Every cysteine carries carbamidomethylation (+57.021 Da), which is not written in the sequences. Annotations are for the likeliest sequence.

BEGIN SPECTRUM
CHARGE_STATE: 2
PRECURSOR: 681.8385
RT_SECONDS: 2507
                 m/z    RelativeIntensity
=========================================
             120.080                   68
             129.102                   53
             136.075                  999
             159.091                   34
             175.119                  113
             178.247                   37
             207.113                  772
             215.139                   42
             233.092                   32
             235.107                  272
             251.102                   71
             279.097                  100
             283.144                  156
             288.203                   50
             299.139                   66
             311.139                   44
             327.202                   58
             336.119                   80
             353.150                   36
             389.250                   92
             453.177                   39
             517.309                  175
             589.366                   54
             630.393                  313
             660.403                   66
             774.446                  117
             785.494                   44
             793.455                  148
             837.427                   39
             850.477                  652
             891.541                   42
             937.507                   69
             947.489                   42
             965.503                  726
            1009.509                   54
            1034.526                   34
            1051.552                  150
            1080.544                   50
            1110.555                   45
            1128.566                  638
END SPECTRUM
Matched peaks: y1 175.119 | y2 288.203 | y3 389.250 | y4 517.309 | y5 630.393 | y6 793.455 | y7 850.477 | y8 965.503 | y9 1128.566 | b2 235.107 | y8-H2O 947.489 | y9-H2O 1110.555 | a2 207.113 | internal TL 215.139 | internal YD-CO 251.102 | internal YD 279.097 | internal YDG 336.119 | imm Y 136.075
Proposed sequence: AYYDGYLQTLR 99%
Error: +0.6 ppm | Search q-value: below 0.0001 | Neutral mass: 1361.662 Da | Order not fixed by the main ion series: A1-Y2
Likely interfering peptide: YFNYNASTILR, 2+, precursor 681.34. Ions: b2 311.139 | y5 589.366 | y6 660.403 | y7 774.446 | y8 937.507 | y9 1051.552

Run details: The specimen is from Prevotella intermedia ATCC 25611 = DSM 20706. Sample details: strain: ATCC 25611. Protein cleavage by trypsin. Instrument for these spectra: Orbitrap Fusion Lumos.